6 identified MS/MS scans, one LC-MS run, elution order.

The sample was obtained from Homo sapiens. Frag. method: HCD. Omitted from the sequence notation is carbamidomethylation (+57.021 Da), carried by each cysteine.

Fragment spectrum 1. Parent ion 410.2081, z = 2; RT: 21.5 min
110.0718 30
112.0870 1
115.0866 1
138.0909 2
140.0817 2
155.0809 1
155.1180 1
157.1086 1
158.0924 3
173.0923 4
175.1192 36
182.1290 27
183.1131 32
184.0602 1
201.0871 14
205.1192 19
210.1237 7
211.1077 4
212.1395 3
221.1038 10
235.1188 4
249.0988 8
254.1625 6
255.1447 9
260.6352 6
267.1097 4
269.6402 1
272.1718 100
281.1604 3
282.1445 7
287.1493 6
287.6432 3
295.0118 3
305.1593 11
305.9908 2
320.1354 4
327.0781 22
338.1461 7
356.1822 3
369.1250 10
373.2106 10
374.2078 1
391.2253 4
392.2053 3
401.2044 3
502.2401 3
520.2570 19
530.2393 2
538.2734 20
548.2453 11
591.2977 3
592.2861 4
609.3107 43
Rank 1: [Gln->pyro-Glu]-QVAEHPR
Assignment confidence: 0.95
Fragment ions: immonium H = 110.07 | immonium R-NH3 = 112.09 | y1-H2O = 157.11 | y1-NH3 = 158.09 | internal AE-CO = 173.09 | y1 = 175.12 | a2 = 183.11 | internal AE = 201.09 | b2 = 211.11 | internal HP = 235.12 | internal EH-H2O = 249.10 | y2-H2O = 254.16 | y2-NH3 = 255.14 | y4-H2O++ = 260.64 | internal EH = 267.11 | y4++ = 269.64 | y2 = 272.17 | b3 = 282.14 | y5++ = 305.16 | internal AEH-H2O = 320.14 | internal AEH = 338.15 | y3-NH3 = 392.21 | parent-H2O++ = 401.20 | b5-H2O = 530.24 | y4 = 538.27 | b5 = 548.25 | y5-H2O = 591.30 | y5-NH3 = 592.29 | y5 = 609.31

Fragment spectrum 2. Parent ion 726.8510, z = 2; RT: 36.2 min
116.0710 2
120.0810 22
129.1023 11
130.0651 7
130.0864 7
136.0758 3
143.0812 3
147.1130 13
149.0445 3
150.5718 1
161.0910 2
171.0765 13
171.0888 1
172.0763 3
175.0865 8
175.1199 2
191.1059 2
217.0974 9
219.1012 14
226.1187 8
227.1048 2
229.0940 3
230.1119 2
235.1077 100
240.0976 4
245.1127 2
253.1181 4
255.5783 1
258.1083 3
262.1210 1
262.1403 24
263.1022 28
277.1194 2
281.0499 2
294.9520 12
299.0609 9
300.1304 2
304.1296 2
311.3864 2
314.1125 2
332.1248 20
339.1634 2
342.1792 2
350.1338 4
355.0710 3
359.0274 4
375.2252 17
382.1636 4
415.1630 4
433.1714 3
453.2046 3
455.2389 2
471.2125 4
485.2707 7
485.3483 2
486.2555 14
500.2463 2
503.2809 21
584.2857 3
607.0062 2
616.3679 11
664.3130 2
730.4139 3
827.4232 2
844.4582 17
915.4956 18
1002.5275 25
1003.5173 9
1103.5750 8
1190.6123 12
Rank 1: DFSTSANNIQIDK
Assignment confidence: 0.99
Fragment ions: immonium F = 120.08 | y1-H2O = 129.10 | y1-NH3 = 130.09 | y1 = 147.11 | internal NN = 229.09 | a2 = 235.11 | y2-NH3 = 245.11 | y2 = 262.14 | b2 = 263.10 | internal ANN = 300.13 | b3-H2O = 332.12 | internal NNI = 342.18 | b3 = 350.13 | y3 = 375.23 | b4-H2O = 433.17 | y4-H2O = 485.27 | y4-NH3 = 486.26 | y4 = 503.28 | y5 = 616.37 | y6 = 730.41 | y7-NH3 = 827.42 | y7 = 844.46 | y8 = 915.50 | y9 = 1002.53 | y10 = 1103.58 | y11 = 1190.61

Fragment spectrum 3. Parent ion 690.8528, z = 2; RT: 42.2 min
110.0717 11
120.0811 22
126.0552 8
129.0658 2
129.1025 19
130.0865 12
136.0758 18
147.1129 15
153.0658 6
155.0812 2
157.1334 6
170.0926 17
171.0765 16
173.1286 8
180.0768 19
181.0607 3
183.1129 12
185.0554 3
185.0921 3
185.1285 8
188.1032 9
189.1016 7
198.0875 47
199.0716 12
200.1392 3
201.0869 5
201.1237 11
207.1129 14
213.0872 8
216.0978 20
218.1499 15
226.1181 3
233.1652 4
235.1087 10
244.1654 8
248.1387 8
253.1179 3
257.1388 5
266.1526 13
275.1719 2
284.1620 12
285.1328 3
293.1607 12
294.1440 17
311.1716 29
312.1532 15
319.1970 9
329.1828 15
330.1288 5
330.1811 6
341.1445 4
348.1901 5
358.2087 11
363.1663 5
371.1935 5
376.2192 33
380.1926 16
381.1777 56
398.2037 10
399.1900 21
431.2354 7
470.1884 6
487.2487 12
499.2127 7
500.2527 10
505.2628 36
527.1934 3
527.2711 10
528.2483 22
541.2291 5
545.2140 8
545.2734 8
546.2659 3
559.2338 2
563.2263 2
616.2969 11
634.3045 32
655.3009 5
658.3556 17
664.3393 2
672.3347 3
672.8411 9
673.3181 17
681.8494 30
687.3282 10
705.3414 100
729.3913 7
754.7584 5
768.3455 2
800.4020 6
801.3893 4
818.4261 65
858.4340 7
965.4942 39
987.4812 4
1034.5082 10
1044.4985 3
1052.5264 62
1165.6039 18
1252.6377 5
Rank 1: QSISFLAEEGTAK
Assignment confidence: 0.99
Fragment ions: immonium F = 120.08 | y1-H2O = 129.10 | y1-NH3 = 130.09 | y1 = 147.11 | internal LA-CO = 157.13 | internal LA = 185.13 | a2 = 188.10 | b2-H2O = 198.09 | b2-NH3 = 199.07 | y2-H2O = 200.14 | internal AE = 201.09 | y2-NH3 = 201.12 | internal SF-CO = 207.11 | b2 = 216.10 | y2 = 218.15 | internal SF = 235.11 | b3-H2O = 311.17 | b3-NH3 = 312.15 | y3 = 319.20 | b3 = 329.18 | internal AEE = 330.13 | internal ISF-H2O = 330.18 | internal ISF = 348.19 | y4-H2O = 358.21 | y4 = 376.22 | b4-H2O = 398.20 | b4-NH3 = 399.19 | y5-H2O = 487.25 | y5 = 505.26 | b5-H2O = 545.27 | y6-H2O = 616.30 | y6 = 634.30 | b6-H2O = 658.36 | parent-H2O++ = 681.85 | y7-H2O = 687.33 | y7 = 705.34 | b7-H2O = 729.39 | y8 = 818.43 | b8-H2O = 858.43 | y9 = 965.49 | b9-H2O = 987.48 | y10-H2O = 1034.51 | b10-H2O = 1044.50 | y10 = 1052.53 | y11 = 1165.60 | y12 = 1252.64

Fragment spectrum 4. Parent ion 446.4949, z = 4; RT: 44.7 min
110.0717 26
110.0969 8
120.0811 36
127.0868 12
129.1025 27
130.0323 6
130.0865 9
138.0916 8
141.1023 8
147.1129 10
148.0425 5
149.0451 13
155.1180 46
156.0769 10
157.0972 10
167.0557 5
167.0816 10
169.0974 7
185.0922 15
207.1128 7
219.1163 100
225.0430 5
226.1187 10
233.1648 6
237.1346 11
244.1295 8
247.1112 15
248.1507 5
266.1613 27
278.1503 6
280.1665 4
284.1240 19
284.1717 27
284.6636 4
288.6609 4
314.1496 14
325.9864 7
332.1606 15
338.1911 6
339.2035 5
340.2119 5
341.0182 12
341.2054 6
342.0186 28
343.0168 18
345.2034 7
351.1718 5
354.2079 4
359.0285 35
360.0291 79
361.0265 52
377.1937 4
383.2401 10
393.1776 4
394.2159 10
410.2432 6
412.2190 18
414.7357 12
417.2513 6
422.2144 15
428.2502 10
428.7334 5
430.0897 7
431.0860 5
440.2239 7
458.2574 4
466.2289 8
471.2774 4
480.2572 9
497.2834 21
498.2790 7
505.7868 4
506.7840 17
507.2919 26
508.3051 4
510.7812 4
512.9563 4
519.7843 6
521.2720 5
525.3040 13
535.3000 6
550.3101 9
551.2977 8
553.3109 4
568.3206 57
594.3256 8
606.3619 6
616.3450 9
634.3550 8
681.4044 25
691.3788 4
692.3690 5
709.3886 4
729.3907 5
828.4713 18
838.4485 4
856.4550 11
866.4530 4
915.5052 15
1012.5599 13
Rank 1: M[Oxidation]VPADKLPSFLANVHK
Assignment confidence: 0.99
Fragment ions: immonium H = 110.07 | immonium F = 120.08 | y1-H2O = 129.10 | y1-NH3 = 130.09 | y1 = 147.11 | a2 = 219.12 | b2 = 247.11 | y2-H2O = 266.16 | b3-CH4SO = 280.17 | internal PAD = 284.12 | y2 = 284.17 | y5++ = 284.66 | internal PSF-H2O = 314.15 | internal PSF = 332.16 | y9+++ = 338.19 | y6++ = 341.21 | y3 = 383.24 | internal PADK = 412.22 | y7++ = 414.74 | internal ANVH = 422.21 | internal ADKL = 428.25 | y8++ = 458.26 | b5-CH4SO = 466.23 | y4-NH3 = 480.26 | y4 = 497.28 | y9++ = 506.78 | y14+++ = 512.96 | internal PADKL = 525.30 | y5-NH3 = 551.30 | y5 = 568.32 | b6-CH4SO = 594.33 | y6 = 681.40 | y7 = 828.47 | y8 = 915.51 | y9 = 1012.56

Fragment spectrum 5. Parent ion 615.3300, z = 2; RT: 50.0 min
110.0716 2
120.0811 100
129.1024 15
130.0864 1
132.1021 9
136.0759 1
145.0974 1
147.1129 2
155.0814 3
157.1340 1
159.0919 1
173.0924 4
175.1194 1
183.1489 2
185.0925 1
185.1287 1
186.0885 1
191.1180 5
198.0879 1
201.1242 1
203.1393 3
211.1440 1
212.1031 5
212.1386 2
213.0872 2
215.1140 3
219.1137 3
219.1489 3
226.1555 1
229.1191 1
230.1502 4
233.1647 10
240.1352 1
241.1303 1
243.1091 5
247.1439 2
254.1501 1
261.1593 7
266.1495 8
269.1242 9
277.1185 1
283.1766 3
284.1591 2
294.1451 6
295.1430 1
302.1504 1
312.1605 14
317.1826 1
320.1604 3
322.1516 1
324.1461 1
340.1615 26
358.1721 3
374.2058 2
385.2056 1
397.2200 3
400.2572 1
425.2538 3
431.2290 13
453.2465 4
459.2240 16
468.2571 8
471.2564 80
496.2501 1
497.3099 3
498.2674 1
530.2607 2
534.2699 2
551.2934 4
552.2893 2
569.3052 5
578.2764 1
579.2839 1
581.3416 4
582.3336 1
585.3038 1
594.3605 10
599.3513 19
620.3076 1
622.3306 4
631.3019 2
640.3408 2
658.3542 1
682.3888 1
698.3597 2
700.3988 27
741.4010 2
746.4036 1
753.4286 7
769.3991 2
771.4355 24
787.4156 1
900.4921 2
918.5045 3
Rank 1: [Gln->pyro-Glu]-QSLFATKPGGGAL
Assignment confidence: 0.99
Fragment ions: immonium F = 120.08 | y1 = 132.10 | internal AT-CO = 145.10 | internal PG = 155.08 | internal AT = 173.09 | y2-H2O = 185.13 | internal GGA = 186.09 | internal FA-CO = 191.12 | internal SL = 201.12 | y2 = 203.14 | internal PGG = 212.10 | internal TK-H2O = 212.14 | internal FA = 219.11 | internal KP = 226.16 | internal TK = 230.15 | internal LF-CO = 233.16 | internal GGGA = 243.11 | internal LF = 261.16 | internal PGGG = 269.12 | internal KPG = 283.18 | a3 = 284.16 | b3-H2O = 294.15 | internal FAT-H2O = 302.15 | y4 = 317.18 | internal FAT = 320.16 | internal PGGGA = 340.16 | y5 = 374.21 | a4 = 431.23 | b4 = 459.22 | y6 = 471.26 | b5 = 530.26 | y7 = 599.35 | y8-H2O = 682.39 | y8 = 700.40 | y9-H2O = 753.43 | y9 = 771.44 | y10-H2O = 900.49 | y10 = 918.50

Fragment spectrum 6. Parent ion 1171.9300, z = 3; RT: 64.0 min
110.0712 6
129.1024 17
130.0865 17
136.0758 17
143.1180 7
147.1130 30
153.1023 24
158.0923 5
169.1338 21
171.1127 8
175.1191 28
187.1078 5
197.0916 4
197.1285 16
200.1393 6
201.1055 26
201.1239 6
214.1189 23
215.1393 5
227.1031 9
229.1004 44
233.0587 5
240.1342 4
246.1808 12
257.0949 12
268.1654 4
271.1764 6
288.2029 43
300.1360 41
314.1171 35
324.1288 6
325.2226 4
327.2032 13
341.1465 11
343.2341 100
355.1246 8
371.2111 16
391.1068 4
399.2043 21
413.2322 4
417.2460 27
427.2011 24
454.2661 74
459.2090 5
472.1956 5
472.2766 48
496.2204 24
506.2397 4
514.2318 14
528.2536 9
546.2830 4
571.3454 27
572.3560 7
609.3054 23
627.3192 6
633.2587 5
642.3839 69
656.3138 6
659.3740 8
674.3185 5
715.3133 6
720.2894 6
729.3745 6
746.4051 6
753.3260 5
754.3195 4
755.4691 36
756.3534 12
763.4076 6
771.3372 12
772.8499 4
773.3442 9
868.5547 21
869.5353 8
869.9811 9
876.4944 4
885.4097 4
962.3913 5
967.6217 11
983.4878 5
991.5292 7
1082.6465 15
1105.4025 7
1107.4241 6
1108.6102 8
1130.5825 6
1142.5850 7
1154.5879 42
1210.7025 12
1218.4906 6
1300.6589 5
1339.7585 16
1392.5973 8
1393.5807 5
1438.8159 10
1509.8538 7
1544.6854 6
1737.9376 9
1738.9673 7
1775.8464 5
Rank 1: [Acetyl]-NIIGEHIDYCGYSVLPMAVEQDVLIAVEPVK
Assignment confidence: 0.99
Fragment ions: immonium H = 110.07 | y1-H2O = 129.10 | y1-NH3 = 130.09 | immonium Y = 136.08 | y1 = 147.11 | y2 = 246.18 | internal PMA = 300.14 | internal GEH = 324.13 | y3-H2O = 325.22 | y3 = 343.23 | internal PMAV = 399.20 | y4-H2O = 454.27 | y4 = 472.28 | y5 = 571.35 | y6 = 642.38 | y7 = 755.47 | y8 = 868.55 | y9 = 967.62 | y10 = 1082.65 | y11 = 1210.70 | y12 = 1339.76 | y13 = 1438.82 | y14 = 1509.85 | y16 = 1737.94